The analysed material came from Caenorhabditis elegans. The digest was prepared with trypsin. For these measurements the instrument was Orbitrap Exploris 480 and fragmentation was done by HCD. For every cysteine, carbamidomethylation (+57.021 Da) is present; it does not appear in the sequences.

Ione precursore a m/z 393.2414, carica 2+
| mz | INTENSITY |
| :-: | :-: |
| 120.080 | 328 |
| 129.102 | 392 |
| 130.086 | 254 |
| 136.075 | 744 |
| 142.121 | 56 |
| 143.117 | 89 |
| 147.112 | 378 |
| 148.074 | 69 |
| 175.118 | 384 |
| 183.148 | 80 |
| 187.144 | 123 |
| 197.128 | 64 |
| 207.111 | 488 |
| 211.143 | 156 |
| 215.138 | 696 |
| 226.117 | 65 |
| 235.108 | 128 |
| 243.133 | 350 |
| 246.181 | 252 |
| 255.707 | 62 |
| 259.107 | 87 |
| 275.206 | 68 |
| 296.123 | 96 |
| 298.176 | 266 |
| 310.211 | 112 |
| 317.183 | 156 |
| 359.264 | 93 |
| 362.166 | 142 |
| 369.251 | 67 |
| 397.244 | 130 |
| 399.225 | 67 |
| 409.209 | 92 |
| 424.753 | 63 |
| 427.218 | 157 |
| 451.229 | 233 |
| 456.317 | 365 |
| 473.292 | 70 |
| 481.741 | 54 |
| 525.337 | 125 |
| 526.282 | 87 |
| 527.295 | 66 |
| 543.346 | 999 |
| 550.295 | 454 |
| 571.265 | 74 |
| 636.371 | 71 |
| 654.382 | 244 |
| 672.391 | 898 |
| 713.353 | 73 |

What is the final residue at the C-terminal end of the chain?
K (lysine).

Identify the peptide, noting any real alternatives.
* IESPLVK [0.98]

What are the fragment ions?
y5 = 543.346, y6 = 672.391, a2 = 215.138, y1-H2O = 129.102, y1 = 147.112, y4 = 456.317, b2 = 243.133, int(SPL) = 298.176, y1-NH3 = 130.086, y2 = 246.181, y6-H2O = 654.382, b4 = 427.218, int(PL) = 211.143, int(SPLV) = 397.244, y5-H2O = 525.337, int(PLV) = 310.211, y3 = 359.264, b4-H2O = 409.209, int(PL-CO) = 183.148, a4 = 399.225

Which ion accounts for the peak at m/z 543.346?
Peak at m/z 543.346, assigned y5: the last 5 residues (SPLVK), charge 1+.

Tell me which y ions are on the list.
y1, y2, y3, y4, y5 and y6.